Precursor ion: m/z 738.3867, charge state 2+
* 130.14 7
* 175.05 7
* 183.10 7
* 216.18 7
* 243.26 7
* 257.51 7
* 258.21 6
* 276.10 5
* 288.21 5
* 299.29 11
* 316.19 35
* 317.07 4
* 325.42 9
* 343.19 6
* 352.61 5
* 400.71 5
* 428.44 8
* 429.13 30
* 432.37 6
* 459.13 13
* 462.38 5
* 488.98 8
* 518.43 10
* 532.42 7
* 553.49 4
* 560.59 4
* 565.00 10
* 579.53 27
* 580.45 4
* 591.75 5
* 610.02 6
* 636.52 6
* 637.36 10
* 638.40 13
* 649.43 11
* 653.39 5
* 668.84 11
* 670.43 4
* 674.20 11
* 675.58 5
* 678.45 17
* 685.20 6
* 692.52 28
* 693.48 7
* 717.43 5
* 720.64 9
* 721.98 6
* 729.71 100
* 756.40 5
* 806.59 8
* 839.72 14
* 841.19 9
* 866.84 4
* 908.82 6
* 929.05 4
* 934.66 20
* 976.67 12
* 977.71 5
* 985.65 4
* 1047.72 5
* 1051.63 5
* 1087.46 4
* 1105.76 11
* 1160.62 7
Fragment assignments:
  432.37 y4
  579.53 y5
  692.52 y6
  839.72 y7
  976.67 y8
  488.98 y8²⁺
  1105.76 y9
  553.49 y9²⁺
  610.02 y10²⁺
  638.40 y11²⁺
  674.20 y12²⁺
  258.21 b3
  637.36 b6
  316.19 y3-NH3
  675.58 y6-NH3
  183.10 b2-H2O
  343.19 a4
  729.71 precursor-H2O²⁺
  580.45 y5+i
  693.48 y6+i
  977.71 y8+i
First choice: EAGIEHFIFVTGR (prob. 99%)
Error: +1.3 ppm
Order taken from the database: V10-R13

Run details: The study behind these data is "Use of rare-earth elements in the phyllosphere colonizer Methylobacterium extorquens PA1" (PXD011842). Derived from Methylorubrum extorquens PA1. Sample details: strain: PA1; material: bacterial cells. The peptides come from proteins digested with trypsin. Acquisition: HCD on Orbitrap Fusion. The fragment scans are low resolution (about ±0.5 m/z).